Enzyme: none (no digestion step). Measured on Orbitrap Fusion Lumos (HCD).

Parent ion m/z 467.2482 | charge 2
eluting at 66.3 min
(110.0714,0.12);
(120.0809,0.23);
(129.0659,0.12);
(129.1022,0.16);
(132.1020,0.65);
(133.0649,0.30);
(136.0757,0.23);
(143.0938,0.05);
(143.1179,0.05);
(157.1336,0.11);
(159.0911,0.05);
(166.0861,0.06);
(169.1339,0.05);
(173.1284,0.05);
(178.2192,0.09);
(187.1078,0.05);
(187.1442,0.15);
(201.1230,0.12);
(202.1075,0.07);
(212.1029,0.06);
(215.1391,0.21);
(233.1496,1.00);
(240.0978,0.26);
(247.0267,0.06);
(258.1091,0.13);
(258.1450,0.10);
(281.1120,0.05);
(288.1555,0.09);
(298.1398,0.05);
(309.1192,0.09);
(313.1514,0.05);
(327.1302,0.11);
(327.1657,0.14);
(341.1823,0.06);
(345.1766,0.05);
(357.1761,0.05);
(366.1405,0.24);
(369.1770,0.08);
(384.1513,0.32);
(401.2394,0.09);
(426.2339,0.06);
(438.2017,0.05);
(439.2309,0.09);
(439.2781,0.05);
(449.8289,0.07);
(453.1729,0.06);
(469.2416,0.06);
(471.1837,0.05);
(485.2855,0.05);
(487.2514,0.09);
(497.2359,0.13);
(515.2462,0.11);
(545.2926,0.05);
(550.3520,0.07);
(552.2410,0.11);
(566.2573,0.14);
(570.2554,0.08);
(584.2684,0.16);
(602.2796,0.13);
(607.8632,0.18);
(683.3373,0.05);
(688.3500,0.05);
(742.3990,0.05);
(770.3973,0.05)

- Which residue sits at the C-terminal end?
  Leucine or isoleucine, L/I.

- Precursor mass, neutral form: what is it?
  First m/z − 1.00728, then × 2: 932.482 Da.

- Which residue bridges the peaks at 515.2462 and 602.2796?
  The spacing comes out at 87.0334. That corresponds to serine (S), residue mass 87.0320.

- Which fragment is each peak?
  {"132.10": "y1", "233.15": "y2", "258.11": "b2", "515.25": "b5", "602.28": "b6", "215.14": "y2-H2O", "401.24": "y4-H2O", "240.10": "b2-H2O", "327.13": "b3-H2O", "384.15": "b4-H2O", "497.24": "b5-H2O", "584.27": "b6-H2O", "683.34": "b7-H2O", "487.25": "a5", "173.13": "internal LS-CO", "187.11": "internal SV", "201.12": "internal LS", "258.15": "internal SGL", "288.16": "internal SVT", "345.18": "internal SGLS"}

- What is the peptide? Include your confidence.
  EQSGLSVTL
Confidence: secure

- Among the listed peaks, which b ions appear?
  b2, b5 and b6.